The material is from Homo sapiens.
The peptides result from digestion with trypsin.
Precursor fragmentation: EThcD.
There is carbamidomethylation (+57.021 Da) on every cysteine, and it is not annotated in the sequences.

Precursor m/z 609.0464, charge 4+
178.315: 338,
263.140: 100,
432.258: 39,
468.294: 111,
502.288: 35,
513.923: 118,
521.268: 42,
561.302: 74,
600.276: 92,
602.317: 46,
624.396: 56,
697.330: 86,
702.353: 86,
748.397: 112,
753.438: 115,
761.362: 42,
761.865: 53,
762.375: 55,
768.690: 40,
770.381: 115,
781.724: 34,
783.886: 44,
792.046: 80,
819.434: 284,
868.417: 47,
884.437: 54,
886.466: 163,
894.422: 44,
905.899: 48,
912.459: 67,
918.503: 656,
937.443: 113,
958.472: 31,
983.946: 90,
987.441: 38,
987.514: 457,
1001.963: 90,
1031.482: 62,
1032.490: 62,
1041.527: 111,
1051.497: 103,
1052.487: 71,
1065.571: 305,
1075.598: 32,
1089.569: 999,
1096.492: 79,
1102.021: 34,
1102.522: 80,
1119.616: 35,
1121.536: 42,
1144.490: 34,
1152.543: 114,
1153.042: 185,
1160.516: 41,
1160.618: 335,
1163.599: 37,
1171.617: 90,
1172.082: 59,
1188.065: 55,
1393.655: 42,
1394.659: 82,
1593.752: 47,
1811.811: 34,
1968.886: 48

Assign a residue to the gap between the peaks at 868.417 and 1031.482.
A residue mass of 163.063, that of tyrosine (Y), matches the observed gap of 163.065.

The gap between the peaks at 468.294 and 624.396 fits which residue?
The peaks are 156.102 apart, matching arginine (R) with residue mass 156.101.

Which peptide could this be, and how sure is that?
LISHRECQQPHYYGSEVTTK - confident, 99%

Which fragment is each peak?
753.44 (c6) | 937.44 (c15²⁺) | 1041.53 (c8) | 468.29 (c4) | 1051.50 (c17²⁺) | 983.95 (z16²⁺) | 1001.96 (c16²⁺) | 702.35 (c11²⁺) | 697.33 (z12²⁺) | 1394.66 (z12+H) | 1102.52 (c18²⁺ M+1) | 561.30 (z5) | 1052.49 (z17²⁺) | 912.46 (c7-H) | 1032.49 (z9+H) | 1031.48 (z9) | 624.40 (c5) | 884.44 (y8) | 761.87 (z13²⁺ M+1) | 905.90 (z15²⁺) | 1968.89 (b16-NH3) | 868.42 (z8) | 783.89 (c12²⁺) | 761.36 (z13²⁺) | 1393.66 (z12) | 521.27 (c8²⁺) | 432.26 (z4) | 1102.02 (c18²⁺)

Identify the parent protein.
Urokinase-type plasminogen activator (PLAU, P00749), residues 339 to 358.

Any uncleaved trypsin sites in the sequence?
1 altogether: after R5.

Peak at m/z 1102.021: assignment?
The peak at m/z 1102.021 is the ion c18²⁺, which here means the first 18 residues (LISHRECQQPHYYGSEVT), charge 2+.

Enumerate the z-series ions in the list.
z4, z5, z8, z9, z12, z13, z15, z16 and z17.